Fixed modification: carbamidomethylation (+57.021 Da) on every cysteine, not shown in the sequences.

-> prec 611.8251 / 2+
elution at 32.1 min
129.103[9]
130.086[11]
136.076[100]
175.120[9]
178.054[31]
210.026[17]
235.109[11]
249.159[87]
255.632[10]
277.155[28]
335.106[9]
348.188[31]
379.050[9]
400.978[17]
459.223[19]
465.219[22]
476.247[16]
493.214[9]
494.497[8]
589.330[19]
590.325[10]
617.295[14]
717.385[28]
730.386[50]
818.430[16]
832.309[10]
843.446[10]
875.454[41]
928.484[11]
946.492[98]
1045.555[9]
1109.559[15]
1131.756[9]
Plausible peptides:
* IYAGTGAIQGGSK, almost certain, 99%
PTMs: none; Error: +0.2 ppm; Bonds covered: 8 of 12; Neutral mass: 1221.636 Da; Order not shown by the fragments: G6-A7, G10-K13
Fragment ions: 136.076 [Y immonium]; 946.492 [y11]; 249.159 [a2]; 875.454 [b9]; 348.188 [b3]; 717.385 [y8]; 277.155 [b2]; 459.223 [y5-NH3]; 589.330 [y6]; 818.430 [y9]; 476.247 [y5]; 1109.559 [y12]; 928.484 [y11-H2O]; 235.109 [int YA]; 130.086 [y1-NH3]; 129.103 [y1-H2O]

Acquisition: Peptides were generated by digestion with trypsin. MS instrument: Q Exactive | fragmentation: HCD.